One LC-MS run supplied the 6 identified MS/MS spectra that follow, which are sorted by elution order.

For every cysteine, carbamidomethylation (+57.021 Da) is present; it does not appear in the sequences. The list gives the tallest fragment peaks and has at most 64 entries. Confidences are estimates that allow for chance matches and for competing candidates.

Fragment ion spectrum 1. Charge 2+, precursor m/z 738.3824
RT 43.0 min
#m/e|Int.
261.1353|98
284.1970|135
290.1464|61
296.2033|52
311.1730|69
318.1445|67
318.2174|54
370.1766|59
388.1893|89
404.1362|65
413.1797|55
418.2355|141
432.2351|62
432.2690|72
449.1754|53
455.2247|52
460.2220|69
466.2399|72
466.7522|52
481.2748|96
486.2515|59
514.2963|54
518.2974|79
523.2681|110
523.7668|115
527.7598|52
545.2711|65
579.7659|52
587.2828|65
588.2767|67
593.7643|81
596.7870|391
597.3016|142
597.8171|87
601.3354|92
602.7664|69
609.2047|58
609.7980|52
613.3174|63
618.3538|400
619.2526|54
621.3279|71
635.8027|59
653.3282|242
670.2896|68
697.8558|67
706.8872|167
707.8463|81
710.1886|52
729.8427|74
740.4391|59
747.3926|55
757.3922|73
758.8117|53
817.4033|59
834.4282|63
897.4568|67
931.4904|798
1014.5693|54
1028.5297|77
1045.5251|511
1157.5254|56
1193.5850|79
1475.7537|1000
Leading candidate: AVIM(ox)NPSESLKDR (99%)
Interpreted peaks:
284.1970 → b_3
290.1464 → y_2
418.2355 → y_3
466.2399 → y_8²⁺
481.2748 → b_5-CH4SO
514.2963 → y_4-NH3
523.2681 → y_9²⁺
523.7668 → y_9²⁺ isotope
545.2711 → b_5
588.2767 → y_10-NH3²⁺
596.7870 → y_10²⁺
601.3354 → y_5-NH3
618.3538 → y_5
621.3279 → y_11-CH4SO²⁺
653.3282 → y_11²⁺
747.3926 → y_6
817.4033 → y_7-NH3
834.4282 → y_7
931.4904 → y_8
1045.5251 → y_9
1475.7537 → precursor

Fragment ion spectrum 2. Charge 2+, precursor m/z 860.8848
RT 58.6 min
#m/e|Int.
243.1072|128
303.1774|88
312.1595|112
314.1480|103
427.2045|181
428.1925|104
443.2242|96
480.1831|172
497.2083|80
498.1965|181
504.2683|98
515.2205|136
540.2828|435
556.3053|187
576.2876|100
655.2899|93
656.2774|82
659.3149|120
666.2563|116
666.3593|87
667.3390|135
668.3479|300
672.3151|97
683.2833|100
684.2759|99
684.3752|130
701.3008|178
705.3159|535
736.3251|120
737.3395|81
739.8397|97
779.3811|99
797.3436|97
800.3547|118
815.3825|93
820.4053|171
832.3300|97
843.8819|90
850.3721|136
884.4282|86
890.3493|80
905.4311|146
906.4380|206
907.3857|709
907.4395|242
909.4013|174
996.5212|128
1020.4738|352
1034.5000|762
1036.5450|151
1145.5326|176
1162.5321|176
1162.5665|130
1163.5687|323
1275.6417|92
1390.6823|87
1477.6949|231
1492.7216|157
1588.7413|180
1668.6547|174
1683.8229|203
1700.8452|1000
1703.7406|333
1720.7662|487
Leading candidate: NQANSWIGNCQLCR (99%)
Interpreted peaks:
243.1072 → b_2
314.1480 → b_3
428.1925 → b_4
497.2083 → b_5-H2O
498.1965 → b_5-NH3
515.2205 → b_5
576.2876 → y_4
683.2833 → b_6-H2O
684.2759 → b_6-NH3
701.3008 → b_6
736.3251 → y_5
739.8397 → y_12²⁺
797.3436 → b_7-NH3
850.3721 → y_6
890.3493 → y_7-NH3
907.3857 → y_7
1020.4738 → y_8
1588.7413 → y_13-H2O
1720.7662 → precursor

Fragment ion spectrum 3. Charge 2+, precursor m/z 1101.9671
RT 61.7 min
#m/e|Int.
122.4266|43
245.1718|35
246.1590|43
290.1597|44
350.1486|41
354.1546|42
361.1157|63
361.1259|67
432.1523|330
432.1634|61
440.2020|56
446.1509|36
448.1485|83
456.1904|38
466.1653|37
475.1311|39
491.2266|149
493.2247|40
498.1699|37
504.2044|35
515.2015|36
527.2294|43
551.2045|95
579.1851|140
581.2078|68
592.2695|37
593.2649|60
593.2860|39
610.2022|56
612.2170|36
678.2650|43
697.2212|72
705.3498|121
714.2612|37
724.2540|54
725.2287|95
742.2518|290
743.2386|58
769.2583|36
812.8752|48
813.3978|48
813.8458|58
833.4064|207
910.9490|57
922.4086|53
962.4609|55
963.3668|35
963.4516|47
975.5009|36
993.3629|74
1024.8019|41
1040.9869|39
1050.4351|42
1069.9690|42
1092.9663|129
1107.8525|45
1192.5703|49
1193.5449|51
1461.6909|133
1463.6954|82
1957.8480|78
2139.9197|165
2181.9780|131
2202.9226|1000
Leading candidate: DMNAM(ox)YPTATEEQLTNSDR (98%)
Interpreted peaks:
361.1157 → b_3
432.1523 → b_4
491.2266 → y_4
579.1851 → b_5
592.2695 → y_5
705.3498 → y_6
714.2612 → a_6
724.2540 → b_6-H2O
725.2287 → b_6-NH3
742.2518 → b_6
812.8752 → y_14²⁺
833.4064 → y_7
962.4609 → y_8
993.3629 → b_9-H2O
1069.9690 → precursor-CH4SO²⁺
1092.9663 → precursor-H2O²⁺
1461.6909 → y_13
2202.9226 → precursor

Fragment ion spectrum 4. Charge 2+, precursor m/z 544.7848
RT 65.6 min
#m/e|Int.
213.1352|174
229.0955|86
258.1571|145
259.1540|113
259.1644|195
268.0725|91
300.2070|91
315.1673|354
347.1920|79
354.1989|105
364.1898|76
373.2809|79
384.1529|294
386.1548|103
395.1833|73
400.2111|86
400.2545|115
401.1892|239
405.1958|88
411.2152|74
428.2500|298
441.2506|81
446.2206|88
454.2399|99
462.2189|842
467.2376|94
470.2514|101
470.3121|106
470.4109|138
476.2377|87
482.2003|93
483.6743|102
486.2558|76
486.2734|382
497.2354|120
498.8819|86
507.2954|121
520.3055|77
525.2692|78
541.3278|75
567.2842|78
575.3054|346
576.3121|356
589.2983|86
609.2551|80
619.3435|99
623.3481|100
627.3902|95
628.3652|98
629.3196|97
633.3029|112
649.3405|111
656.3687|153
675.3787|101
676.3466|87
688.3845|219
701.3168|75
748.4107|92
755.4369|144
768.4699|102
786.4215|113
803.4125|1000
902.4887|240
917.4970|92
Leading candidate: WVDIIGKEE (99%)
Interpreted peaks:
258.1571 → a_2
315.1673 → internal-GKE
401.1892 → b_3
405.1958 → y_3
428.2500 → internal-IGKE
462.2189 → y_4
575.3054 → y_5
688.3845 → y_6
803.4125 → y_7
902.4887 → y_8

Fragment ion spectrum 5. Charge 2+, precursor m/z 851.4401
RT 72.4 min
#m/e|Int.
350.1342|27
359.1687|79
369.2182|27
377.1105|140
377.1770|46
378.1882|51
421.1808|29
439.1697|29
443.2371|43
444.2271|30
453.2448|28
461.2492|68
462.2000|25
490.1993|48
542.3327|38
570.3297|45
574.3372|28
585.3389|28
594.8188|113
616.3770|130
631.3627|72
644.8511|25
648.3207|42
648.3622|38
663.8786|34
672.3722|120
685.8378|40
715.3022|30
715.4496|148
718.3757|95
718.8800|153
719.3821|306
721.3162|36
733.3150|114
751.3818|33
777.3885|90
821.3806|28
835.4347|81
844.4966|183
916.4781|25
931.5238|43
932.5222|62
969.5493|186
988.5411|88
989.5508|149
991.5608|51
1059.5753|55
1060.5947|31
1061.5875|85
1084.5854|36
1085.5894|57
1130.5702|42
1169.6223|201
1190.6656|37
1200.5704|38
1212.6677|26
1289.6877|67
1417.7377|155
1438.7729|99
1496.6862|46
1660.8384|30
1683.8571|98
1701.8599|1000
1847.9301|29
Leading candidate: TCDIKDPLQGIQWK (90%)
Interpreted peaks:
377.1105 → b_3
443.2371 → y_3-H2O
444.2271 → y_3-NH3
461.2492 → y_3
462.2000 → a_4
490.1993 → b_4
574.3372 → y_4
631.3627 → y_5
715.3022 → b_6-H2O
733.3150 → b_6
969.5493 → y_8
1084.5854 → y_9
1212.6677 → y_10
1701.8599 → precursor

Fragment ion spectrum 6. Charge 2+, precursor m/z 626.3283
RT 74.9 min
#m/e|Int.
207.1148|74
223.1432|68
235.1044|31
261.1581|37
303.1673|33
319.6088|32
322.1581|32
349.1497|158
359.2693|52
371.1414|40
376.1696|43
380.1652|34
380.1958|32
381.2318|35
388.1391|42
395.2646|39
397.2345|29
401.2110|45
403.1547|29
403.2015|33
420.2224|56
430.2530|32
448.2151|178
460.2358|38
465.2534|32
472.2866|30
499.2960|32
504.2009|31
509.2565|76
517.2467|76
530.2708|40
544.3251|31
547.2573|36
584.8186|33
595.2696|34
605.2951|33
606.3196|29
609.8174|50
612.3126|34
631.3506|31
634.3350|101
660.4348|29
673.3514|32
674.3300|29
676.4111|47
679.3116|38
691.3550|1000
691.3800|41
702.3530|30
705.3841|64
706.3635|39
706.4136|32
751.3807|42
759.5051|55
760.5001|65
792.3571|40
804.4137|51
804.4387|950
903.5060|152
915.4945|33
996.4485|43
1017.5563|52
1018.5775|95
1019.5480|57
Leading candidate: SFNVIGSMQLR (99%)
Interpreted peaks:
207.1148 → a_2
235.1044 → b_2
349.1497 → b_3
420.2224 → a_4
448.2151 → b_4
530.2708 → y_4-NH3
634.3350 → y_5
673.3514 → y_6-H2O
674.3300 → y_6-NH3
691.3550 → y_6
804.4387 → y_7
903.5060 → y_8
1017.5563 → y_9

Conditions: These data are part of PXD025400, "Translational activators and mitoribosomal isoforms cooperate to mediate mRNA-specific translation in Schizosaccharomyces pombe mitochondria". The specimen is from Schizosaccharomyces pombe 927. Experimental condition: material: mitochondria; extract: anti-cMyc immunoprecipitate. The sample was digested using trypsin. Spectra from timsTOF Pro.